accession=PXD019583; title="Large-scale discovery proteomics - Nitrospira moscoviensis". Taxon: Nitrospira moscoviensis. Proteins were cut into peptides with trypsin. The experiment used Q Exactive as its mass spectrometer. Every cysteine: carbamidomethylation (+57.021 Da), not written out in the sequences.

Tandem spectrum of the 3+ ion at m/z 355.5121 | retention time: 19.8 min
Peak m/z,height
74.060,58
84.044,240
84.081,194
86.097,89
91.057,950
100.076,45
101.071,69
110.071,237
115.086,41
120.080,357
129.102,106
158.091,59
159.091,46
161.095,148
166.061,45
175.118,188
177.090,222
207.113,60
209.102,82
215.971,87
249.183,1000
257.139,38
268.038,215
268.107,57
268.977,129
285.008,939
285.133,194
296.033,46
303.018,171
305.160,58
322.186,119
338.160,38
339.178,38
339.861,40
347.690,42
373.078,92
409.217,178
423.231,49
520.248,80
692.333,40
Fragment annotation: 74.060 imm T, 84.044 imm Q-NH3, 101.071 imm Q, 110.071 imm H, 120.080 imm F, 158.091 y1-NH3, 175.118 y1, 305.160 y2-NH3, 322.186 y2, 338.160 b3-H2O, 409.217 y3, 520.248 y4-NH3, 692.333 y6-NH3
Call: AFHATQSFR (confidence 0.90)
PTMs: none | Elemental formula: C48H69N15O13 | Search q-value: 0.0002 | Protein: Orotate phosphoribosyltransferase (pyrE, A0A0K2G6V4) | Location: 8-16 | Organism: Nitrospira moscoviensis